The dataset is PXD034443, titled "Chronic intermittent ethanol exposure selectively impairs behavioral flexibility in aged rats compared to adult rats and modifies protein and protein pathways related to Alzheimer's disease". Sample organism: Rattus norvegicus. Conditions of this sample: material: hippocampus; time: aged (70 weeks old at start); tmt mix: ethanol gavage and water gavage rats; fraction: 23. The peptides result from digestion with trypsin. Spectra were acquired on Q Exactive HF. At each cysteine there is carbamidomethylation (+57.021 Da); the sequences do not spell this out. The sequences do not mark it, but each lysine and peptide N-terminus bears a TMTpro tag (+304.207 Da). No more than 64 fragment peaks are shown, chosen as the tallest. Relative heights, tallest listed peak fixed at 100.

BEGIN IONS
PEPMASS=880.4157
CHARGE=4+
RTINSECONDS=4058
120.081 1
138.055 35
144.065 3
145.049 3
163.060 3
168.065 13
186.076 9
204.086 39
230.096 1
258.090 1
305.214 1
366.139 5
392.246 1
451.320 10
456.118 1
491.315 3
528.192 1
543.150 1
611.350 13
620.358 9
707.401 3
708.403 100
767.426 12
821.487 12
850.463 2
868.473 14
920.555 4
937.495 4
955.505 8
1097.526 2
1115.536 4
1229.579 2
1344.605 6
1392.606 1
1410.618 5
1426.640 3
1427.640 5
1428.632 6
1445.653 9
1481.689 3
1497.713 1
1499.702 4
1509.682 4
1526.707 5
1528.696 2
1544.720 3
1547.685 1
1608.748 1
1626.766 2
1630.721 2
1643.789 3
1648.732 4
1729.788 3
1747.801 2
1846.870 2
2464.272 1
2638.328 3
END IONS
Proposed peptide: no reliable match
Measured neutral mass: 3517.634 Da